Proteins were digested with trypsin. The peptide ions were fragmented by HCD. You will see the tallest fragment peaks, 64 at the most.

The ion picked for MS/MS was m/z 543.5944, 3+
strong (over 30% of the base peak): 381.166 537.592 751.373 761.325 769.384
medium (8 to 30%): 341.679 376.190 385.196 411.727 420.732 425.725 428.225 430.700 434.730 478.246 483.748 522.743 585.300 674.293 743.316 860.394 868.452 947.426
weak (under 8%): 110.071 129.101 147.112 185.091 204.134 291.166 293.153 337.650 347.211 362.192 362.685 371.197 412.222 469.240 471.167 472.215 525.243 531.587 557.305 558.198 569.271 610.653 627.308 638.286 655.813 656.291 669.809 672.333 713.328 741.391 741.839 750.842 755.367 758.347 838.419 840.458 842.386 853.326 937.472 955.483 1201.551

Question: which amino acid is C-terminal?
K, lysine.

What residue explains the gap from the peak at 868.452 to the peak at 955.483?
Spacing 87.031 -> serine (S), residue mass 87.032.

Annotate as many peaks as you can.
761.325 (y7), 769.384 (b7), 751.373 (b7-H2O), 537.592 (precursor-H2O^3), 381.166 (y7^2), 585.300 (b5), 674.293 (y6), 868.452 (b8), 385.196 (b7^2), 860.394 (y8), 376.190 (b7-H2O^2), 341.679 (b6^2), 428.225 (y4), 425.725 (b8-H2O^2), 743.316 (y7-H2O), 478.246 (b9^2), 430.700 (y8^2), 434.730 (b8^2), 947.426 (y9), 522.743 (y10^2), 840.458 (a8), 291.166 (y3), 955.483 (b9), 1201.551 (b11), 758.347 (y14^2), 337.650 (y6^2), 469.240 (b9-H2O^2), 741.391 (a7), 471.167 (internal SMDH), 110.071 (Imm-H), 937.472 (b9-H2O), 669.809 (b12^2), 741.839 (b14^2), 293.153 (b5^2), 129.101 (y1-H2O), 713.328 (b13^2), 557.305 (a5), 525.243 (y5-H2O), 204.134 (y2), 472.215 (internal GREE), 842.386 (y8-H2O), 185.091 (internal PS), 147.112 (y1)

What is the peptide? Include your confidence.
LGREEPSVSMDHSGK [secure, 99%]